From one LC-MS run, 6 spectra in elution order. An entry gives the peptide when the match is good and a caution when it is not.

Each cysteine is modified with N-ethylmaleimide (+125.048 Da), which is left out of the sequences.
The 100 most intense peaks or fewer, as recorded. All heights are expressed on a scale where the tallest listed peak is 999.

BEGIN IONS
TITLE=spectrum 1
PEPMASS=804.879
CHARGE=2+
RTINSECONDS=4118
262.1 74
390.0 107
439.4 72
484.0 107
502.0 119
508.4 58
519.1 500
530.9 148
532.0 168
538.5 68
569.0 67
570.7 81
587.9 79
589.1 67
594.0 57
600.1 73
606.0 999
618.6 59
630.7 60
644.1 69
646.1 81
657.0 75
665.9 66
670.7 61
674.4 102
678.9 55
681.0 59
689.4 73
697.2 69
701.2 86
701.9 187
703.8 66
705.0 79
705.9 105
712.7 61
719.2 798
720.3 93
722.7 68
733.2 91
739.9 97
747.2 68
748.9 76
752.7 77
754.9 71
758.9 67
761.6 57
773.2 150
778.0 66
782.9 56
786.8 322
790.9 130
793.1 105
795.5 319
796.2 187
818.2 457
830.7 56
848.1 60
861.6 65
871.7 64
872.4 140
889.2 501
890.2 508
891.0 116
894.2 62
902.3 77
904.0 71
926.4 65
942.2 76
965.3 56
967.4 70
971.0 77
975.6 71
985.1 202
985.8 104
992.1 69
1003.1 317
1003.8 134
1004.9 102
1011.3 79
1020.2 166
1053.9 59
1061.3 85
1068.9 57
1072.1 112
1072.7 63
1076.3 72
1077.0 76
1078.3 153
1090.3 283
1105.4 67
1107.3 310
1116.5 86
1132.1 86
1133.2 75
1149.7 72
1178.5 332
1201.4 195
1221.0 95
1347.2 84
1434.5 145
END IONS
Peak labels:
m/z 262.1: y2 +SR
m/z 390.0: y3 +Q
m/z 519.1: y4 +E
m/z 606.0: y5 +S
m/z 719.2: y6 +L
m/z 818.2: y7 +V
m/z 889.2: y8 +A
m/z 1020.2: y9 +M
m/z 1107.3: y10 +S
m/z 1178.5: y11 +A
m/z 646.1: y12 2+ +I
m/z 747.2: y14 2+ +DS
m/z 502.0: b5
m/z 790.9: b8 +SMA
m/z 890.2: b9 +V
m/z 1003.1: b10 +L
m/z 1090.3: b11 +S
m/z 1347.2: b13 +EQ
m/z 1434.5: b14 +S
m/z 701.2: y6-H2O
m/z 484.0: b5-H2O
m/z 773.2: b8-H2O
m/z 1201.4: b12-H2O
m/z 795.5: prec-H2O 2+
m/z 720.3: y6 M+1
Match: DDSIASMAVLSEQSR - 0.99
Intensity explained: 52%
Measured neutral mass: 1607.743 Da
Stretches of unproven order: D2-S3

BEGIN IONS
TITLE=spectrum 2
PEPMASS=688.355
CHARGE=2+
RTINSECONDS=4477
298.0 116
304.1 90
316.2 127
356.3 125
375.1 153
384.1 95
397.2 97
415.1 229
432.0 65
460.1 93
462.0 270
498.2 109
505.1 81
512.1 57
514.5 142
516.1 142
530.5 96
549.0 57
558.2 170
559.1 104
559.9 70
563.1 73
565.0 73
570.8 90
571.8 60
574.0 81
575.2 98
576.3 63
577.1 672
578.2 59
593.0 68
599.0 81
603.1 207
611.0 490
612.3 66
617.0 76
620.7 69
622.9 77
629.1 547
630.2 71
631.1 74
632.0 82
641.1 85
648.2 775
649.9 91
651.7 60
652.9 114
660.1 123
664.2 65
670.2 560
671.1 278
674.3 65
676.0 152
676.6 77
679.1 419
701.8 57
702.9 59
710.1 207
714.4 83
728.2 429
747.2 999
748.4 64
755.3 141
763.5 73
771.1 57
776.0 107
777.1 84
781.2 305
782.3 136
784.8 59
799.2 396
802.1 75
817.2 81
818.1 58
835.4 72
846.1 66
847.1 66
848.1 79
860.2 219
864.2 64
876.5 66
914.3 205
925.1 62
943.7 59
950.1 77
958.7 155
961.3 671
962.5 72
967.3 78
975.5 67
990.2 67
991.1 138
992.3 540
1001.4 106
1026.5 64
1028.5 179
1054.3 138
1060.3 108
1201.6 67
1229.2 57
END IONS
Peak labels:
m/z 304.1: y2 +ER
m/z 375.1: y3 +A
m/z 462.0: y4 +S
m/z 577.1: y5 +D
m/z 648.2: y6 +A
m/z 747.2: y7 +V
m/z 860.2: y8 +I
m/z 961.3: y9 +T
m/z 1060.3: y10 +V
m/z 415.1: b4
m/z 516.1: b5 +T
m/z 629.1: b6 +I
m/z 728.2: b7 +V
m/z 799.2: b8 +A
m/z 914.3: b9 +D
m/z 1001.4: b10 +S
m/z 631.1: y6-NH3
m/z 298.0: b3-H2O
m/z 781.2: b8-H2O
m/z 1054.3: b11-H2O
m/z 679.1: prec-H2O 2+
m/z 578.2: y5 M+1
m/z 748.4: y7 M+1
m/z 782.3: b8-H2O M+1
Match: DSLVTIVADSAER - 0.99
Intensity explained: 47%
Measured neutral mass: 1374.695 Da
Stretches of unproven order: D1-L3, E12-R13

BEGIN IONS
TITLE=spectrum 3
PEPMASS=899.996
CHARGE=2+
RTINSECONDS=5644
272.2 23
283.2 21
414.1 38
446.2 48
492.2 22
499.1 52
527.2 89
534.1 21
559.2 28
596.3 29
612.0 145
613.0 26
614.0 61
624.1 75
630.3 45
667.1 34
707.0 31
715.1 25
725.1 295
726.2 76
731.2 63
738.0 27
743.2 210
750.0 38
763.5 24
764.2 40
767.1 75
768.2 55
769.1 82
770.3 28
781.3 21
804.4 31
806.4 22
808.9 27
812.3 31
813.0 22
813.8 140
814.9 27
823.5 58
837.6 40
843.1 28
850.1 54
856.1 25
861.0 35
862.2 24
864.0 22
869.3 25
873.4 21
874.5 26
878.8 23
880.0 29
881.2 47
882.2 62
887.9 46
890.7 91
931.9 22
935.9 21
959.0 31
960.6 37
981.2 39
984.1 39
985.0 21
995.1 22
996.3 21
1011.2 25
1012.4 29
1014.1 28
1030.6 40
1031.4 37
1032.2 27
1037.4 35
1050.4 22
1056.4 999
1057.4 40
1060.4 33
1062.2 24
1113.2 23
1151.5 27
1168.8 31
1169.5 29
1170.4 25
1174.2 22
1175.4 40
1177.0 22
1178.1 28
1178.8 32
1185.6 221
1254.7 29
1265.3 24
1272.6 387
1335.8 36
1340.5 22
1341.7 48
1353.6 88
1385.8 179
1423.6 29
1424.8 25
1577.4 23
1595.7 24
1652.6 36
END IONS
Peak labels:
m/z 446.2: y4
m/z 559.2: y5 +I
m/z 630.3: y6 +A
m/z 731.2: y7 +T
m/z 1056.4: y10 +PEV
m/z 1185.6: y11 +E
m/z 1272.6: y12 +S
m/z 1385.8: y13 +L
m/z 813.8: y15 2+ +QI
m/z 414.1: b4
m/z 527.2: b5 +L
m/z 743.2: b7 +SE
m/z 1169.5: b11
m/z 1353.6: b13 +AI
m/z 1254.7: y12-H2O
m/z 283.2: b3-H2O
m/z 596.3: b6-H2O
m/z 725.1: b7-H2O
m/z 1050.4: b10-H2O
m/z 1151.5: b11-H2O
m/z 1335.8: b13-H2O
m/z 890.7: prec-H2O 2+
m/z 1057.4: y10 M+1
m/z 1170.4: b11 M+1
Match: ATQILSEPEVTAIADIK - 0.99
Intensity explained: 54%
Measured neutral mass: 1797.977 Da
Stretches of unproven order: A1-T2, Q3-I4, P8-V10, A14-K17

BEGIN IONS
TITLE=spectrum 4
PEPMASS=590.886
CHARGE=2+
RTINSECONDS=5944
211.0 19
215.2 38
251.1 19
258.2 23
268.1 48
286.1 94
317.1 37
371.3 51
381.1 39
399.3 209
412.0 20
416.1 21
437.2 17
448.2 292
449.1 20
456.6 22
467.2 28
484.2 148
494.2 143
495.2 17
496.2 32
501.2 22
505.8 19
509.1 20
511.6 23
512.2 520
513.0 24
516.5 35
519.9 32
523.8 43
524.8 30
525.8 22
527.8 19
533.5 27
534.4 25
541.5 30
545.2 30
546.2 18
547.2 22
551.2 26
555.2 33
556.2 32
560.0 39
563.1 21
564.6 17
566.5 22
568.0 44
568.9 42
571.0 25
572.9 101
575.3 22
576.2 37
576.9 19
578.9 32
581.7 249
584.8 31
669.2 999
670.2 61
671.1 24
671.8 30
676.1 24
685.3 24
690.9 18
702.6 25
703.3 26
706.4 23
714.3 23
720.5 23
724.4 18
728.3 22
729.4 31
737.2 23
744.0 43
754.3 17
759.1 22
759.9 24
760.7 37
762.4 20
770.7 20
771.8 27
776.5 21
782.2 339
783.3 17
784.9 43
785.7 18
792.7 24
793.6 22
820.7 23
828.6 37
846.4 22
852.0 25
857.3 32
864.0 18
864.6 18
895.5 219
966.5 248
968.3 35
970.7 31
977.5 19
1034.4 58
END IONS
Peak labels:
m/z 317.1: y3 +GIK
m/z 501.2: y5 +AL
m/z 669.2: y7 +PA
m/z 782.2: y8 +L
m/z 895.5: y9 +L
m/z 448.2: y9 2+
m/z 966.5: y10 +A
m/z 215.2: b2 +LT
m/z 286.1: b3 +A
m/z 399.3: b4 +L
m/z 512.2: b5 +L
m/z 1034.4: b11
m/z 555.2: y6-NH3
m/z 268.1: b3-H2O
m/z 381.1: b4-H2O
m/z 494.2: b5-H2O
m/z 846.4: b9-H2O
m/z 484.2: a5 or y5-NH3
m/z 581.7: prec-H2O 2+
m/z 495.2: b5-H2O M+1
m/z 513.0: b5 M+1
m/z 670.2: y7 M+1
m/z 783.3: y8 M+1
Match: LTALLPAALGIK - 0.98
Intensity explained: 65%
Measured neutral mass: 1179.757 Da
Stretches of unproven order: L1-T2, P6-A7, A8-L9, G10-I11

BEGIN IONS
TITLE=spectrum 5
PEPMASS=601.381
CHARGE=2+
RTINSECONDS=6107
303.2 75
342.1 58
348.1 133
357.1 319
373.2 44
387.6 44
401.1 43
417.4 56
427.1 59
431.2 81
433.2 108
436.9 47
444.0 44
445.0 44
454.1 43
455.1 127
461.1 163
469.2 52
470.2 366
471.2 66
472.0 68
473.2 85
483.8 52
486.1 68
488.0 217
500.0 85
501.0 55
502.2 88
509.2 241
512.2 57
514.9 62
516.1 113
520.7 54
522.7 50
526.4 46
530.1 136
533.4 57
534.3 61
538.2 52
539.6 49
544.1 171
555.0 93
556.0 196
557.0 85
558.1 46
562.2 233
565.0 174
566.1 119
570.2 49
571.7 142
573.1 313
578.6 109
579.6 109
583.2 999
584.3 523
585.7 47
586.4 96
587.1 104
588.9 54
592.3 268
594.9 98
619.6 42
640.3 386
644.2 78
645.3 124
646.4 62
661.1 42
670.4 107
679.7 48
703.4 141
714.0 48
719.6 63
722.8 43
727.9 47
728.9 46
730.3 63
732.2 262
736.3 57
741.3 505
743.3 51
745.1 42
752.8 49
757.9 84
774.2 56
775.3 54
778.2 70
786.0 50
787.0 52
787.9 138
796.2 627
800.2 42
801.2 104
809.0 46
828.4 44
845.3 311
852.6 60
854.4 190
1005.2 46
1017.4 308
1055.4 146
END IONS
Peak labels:
m/z 357.1: y3 +PIK
m/z 470.2: y4 +L
m/z 583.2: y5 +I
m/z 640.3: y6 +G
m/z 741.3: y7 +T
m/z 854.4: y8 +I
m/z 1017.4: y9 +Y
m/z 509.2: y9 2+
m/z 348.1: b3 +LAY
m/z 461.1: b4 +I
m/z 562.2: b5 +T
m/z 732.2: b7 +GI
m/z 845.3: b8 +L
m/z 1055.4: b10 +PI
m/z 544.1: b5-H2O
m/z 592.3: prec-H2O 2+
m/z 471.2: y4 M+1
Match: LAYITGILPIK - 0.50; or LAYLTGILPIK - 0.50
Measured neutral mass: 1200.747 Da

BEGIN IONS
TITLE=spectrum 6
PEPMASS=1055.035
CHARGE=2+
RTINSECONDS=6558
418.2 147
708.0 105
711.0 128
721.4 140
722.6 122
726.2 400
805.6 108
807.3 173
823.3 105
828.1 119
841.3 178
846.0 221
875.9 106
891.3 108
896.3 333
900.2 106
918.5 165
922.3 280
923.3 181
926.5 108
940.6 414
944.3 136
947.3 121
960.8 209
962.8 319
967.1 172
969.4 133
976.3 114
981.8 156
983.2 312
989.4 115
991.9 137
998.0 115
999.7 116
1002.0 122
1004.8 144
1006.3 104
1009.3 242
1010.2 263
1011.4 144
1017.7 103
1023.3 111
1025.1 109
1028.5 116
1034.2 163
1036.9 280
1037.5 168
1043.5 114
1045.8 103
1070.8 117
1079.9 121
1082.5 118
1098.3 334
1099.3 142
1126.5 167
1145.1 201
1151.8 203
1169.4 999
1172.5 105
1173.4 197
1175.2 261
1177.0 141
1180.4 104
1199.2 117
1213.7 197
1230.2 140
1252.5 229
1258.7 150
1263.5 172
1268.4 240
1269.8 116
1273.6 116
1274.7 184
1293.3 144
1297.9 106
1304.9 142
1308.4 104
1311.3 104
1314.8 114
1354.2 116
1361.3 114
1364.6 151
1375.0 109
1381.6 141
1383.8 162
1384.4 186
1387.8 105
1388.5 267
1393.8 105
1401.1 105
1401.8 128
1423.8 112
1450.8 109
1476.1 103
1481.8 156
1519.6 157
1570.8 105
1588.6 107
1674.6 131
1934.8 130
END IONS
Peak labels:
m/z 726.2: y5
m/z 896.3: y7 +GI
m/z 983.2: y8 +S
m/z 1098.3: y9 +D
m/z 1169.4: y10 +A
m/z 1268.4: y11 +V
m/z 1381.6: y12 +L
m/z 891.3: y16 2+
m/z 998.0: y18 2+ +NV
m/z 841.3: b8
m/z 1126.5: b11 +VAD
m/z 1383.8: b14 +SGI
m/z 1934.8: b18
m/z 1364.6: y12-NH3
m/z 823.3: b8-H2O
m/z 1252.5: b13-H2O
m/z 940.6: y17 2+ or b9
m/z 1045.8: prec-H2O 2+
m/z 1099.3: y9 M+1
Match: NNVSTVLLVADSGIYQMER - 0.99
Intensity explained: 29%
Measured neutral mass: 2108.055 Da
Stretches of unproven order: N2-V3, S4-L7, G13-I14, Y15-E18

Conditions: Digested with trypsin. How were the spectra acquired? On Orbitrap Fusion Lumos, using CID. Fragment m/z values are accurate only to about 0.5.